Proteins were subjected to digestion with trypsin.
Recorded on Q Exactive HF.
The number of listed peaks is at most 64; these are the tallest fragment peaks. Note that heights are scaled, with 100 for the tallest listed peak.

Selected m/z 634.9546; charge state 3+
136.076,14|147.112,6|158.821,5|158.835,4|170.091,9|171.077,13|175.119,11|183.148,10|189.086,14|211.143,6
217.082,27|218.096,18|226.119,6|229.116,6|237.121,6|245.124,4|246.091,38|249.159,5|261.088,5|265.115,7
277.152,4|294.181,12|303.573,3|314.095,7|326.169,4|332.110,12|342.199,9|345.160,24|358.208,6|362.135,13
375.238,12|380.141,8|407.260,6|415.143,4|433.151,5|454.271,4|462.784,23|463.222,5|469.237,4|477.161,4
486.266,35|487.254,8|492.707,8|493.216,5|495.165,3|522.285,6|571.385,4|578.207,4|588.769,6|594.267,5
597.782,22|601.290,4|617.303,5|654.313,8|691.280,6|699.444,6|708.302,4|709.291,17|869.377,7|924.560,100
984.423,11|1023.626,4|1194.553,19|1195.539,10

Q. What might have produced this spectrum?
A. TDDTYIPLN[Deamidated]HMDPNQK - 98%

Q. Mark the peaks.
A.
136.076  imm(Y)
147.112  y1
189.086  a2
217.082  b2
314.095  b3-18
326.169  int. PLN[Deamidated]
332.110  b3
362.135  int. DTY-18
380.141  int. DTY
415.143  b4-18
433.151  b4
469.237  y4-17
486.266  y4
492.707  y8^2
495.165  int. DDTY
578.207  b5-18
588.769  y10-18^2
594.267  int. PLN[Deamidated]HM
597.782  y10^2
601.290  y5
654.313  y11^2
691.280  b6-18
709.291  b6
869.377  y7
984.423  y8
1194.553  y10

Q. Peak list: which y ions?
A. y1, y4, y5, y7, y8, y10 and y11.

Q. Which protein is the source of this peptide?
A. 2-oxoadipate dehydrogenase complex component E1 (DHTKD1, A0A3Q1M6S6), residues 614 to 629.